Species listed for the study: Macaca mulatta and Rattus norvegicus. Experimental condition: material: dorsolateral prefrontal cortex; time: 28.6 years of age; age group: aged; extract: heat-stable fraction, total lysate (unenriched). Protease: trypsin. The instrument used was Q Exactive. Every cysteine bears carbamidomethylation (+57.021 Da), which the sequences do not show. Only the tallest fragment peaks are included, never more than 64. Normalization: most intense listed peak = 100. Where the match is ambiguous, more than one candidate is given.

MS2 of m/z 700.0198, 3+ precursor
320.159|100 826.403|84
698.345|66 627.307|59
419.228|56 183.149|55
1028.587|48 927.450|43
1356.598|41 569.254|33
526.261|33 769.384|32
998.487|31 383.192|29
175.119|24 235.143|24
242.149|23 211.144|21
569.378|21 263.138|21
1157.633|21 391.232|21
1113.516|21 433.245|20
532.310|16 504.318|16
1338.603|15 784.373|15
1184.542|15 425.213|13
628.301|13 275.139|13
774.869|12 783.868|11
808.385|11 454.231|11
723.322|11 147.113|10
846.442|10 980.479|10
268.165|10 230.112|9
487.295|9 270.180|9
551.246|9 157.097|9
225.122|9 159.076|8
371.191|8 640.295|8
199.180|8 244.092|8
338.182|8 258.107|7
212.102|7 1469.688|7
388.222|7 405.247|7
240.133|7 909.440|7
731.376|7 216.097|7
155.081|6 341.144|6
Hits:
1. GVYVLPIGDADATGAATTSYR 0.99
Elemental formula: C92H144N24O32
Monoisotopic mass: 2097.0378 Da
Matched intensity: 76%
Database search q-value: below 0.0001
Protein match: MAP6 domain-containing protein 1 (MAP6D1, H9FZZ6)
Taxon: Macaca mulatta
Observed mass: 2097.038 Da
Explained peaks: b3 320.159; y8 826.403; y6 698.345; y5 627.307; b4 419.228; int LP-CO 183.149; y9 927.450; y14 1356.598; int PIGDAD 569.254; y4 526.261; y7 769.384; y10 998.487; int PIGD 383.192; y1 175.119; int VY-CO 235.143; int LP 211.144; int VY 263.138; a4 391.232; y11 1113.516; b5 532.310; a5 504.318; y16++ iso1 784.373; y12 1184.542; y3 425.213; y16-H2O++ 774.869; y16++ 783.868; y8-H2O 808.385; int PIGDA 454.231; y10-H2O 980.479; int PIG 268.165; int ATG 230.112; b2 157.097; int TG 159.076; int GDA 244.092; y2 338.182; int ADA 258.107; int ATG-H2O 212.102; y15 1469.688; y9-H2O 909.440